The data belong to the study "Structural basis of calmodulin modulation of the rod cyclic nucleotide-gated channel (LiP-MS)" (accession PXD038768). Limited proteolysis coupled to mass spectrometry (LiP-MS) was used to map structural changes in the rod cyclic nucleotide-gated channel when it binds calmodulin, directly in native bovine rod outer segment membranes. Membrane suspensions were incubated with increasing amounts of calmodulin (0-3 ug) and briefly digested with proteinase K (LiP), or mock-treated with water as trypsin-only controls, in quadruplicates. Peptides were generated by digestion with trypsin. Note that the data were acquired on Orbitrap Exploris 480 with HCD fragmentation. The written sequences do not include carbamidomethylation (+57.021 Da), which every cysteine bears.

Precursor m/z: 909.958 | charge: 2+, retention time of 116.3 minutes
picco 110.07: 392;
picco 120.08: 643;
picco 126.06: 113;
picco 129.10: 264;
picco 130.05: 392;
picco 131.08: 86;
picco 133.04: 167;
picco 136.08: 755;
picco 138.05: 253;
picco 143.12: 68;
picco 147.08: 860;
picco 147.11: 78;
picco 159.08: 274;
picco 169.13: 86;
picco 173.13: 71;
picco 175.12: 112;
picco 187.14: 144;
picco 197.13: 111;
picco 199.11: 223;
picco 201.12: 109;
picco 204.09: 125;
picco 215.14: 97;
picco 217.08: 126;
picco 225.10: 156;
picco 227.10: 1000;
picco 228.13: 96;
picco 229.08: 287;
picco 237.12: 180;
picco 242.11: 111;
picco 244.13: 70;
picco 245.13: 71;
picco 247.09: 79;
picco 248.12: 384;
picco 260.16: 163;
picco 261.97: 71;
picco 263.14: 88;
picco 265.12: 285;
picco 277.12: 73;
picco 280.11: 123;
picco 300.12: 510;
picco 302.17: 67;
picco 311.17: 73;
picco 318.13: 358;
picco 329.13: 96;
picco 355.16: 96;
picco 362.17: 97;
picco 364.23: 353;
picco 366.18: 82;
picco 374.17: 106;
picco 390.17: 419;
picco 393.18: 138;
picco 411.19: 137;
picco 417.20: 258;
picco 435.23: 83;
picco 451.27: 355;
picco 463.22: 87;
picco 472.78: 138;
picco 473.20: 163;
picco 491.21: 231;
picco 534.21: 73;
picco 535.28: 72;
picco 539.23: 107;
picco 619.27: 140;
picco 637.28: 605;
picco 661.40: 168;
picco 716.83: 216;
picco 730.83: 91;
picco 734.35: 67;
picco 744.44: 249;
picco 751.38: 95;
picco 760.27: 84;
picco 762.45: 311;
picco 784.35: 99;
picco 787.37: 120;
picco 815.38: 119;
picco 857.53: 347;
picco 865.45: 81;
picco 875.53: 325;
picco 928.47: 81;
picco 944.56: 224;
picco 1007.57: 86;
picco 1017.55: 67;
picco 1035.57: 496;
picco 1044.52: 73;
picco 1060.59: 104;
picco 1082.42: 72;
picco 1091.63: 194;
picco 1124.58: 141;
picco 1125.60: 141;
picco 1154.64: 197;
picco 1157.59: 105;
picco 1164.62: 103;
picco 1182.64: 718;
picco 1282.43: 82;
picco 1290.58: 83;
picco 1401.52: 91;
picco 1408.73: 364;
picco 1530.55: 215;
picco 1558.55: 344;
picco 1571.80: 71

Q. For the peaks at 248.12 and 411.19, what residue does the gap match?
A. Between the peaks lies a gap of 163.07, matching tyrosine (Y), for which the residue mass is 163.06.

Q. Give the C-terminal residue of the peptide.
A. Alanine (A).

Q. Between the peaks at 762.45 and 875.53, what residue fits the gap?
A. It works out to 113.08, which fits leucine or isoleucine (L/I) (residue mass 113.08).

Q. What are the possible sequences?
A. IIHSPLTICFPEYTGA
Confidence: confident, 99%
Lower-ranked matches: none in contention

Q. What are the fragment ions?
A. imm(H) 110.07 | imm(F) 120.08 | internal TG-CO 131.08 | imm(C(cam)) 133.04 | imm(Y) 136.08 | y2 147.08 | internal TG 159.08 | internal LT-CO 187.14 | internal LT-H2O 197.13 | internal PE-CO 199.11 | internal LT 215.14 | internal HS 225.10 | internal PE 227.10 | internal YT-CO 237.12 | internal FP 245.13 | y3 248.12 | internal YT 265.12 | b3 364.23 | internal FPE 374.17 | internal PEY 390.17 | y4-H2O 393.18 | y4 411.19 | internal IHSP 435.23 | b4 451.27 | internal PEYT 491.21 | internal CFPE 534.21 | y6-H2O 619.27 | y6 637.28 | b6 661.40 | b7-H2O 744.44 | b7 762.45 | y7 784.35 | b8-H2O 857.53 | b8 875.53 | a9 1007.57 | b9-H2O 1017.55 | b9 1035.57 | a10 1154.64 | b10-H2O 1164.62 | b10 1182.64 | b12 1408.73 | b13 1571.80

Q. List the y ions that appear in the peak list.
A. y2, y3, y4, y6 and y7.

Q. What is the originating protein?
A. Guanine nucleotide-binding protein G(i) subunit alpha-2 (GNAI2, F6RQC9), residues 360 to 375 (shared; other genes: 1).

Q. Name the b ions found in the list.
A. b3, b4, b6, b7, b8, b9, b10, b12 and b13.